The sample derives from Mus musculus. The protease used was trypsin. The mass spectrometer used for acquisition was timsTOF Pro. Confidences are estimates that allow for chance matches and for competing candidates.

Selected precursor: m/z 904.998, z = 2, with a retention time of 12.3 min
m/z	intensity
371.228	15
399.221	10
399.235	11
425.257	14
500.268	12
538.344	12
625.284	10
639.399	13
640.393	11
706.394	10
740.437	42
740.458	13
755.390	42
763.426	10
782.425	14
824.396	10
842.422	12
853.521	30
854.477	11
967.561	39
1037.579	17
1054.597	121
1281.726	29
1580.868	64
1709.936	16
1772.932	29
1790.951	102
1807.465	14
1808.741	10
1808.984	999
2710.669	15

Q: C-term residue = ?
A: Residue: arginine (R).

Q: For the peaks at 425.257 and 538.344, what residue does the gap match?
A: The gap comes to 113.087. The residue that fits is leucine or isoleucine (L/I), residue mass 113.084.

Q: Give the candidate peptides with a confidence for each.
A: VEGLENLSNLTTLHLR (0.99)

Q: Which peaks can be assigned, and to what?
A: {"p": 1808.984, "y9": 1054.597, "y14": 1580.868, "b7": 755.390, "y6": 740.437, "y8": 967.561, "y7": 853.521, "y11": 1281.726, "y9-NH3": 1037.579, "a4": 371.228, "y14-NH3^2+": 782.425, "y3": 425.257, "y4": 538.344, "b8": 842.422, "b4": 399.221, "b6-NH3": 625.284}

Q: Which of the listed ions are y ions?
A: y3, y4, y6, y7, y8, y9, y11 and y14.

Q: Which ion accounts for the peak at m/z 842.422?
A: The peak at m/z 842.422 is assigned to b8, which represents the first 8 residues (VEGLENLS), charge 1+.

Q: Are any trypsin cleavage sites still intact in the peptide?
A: Zero missed sites.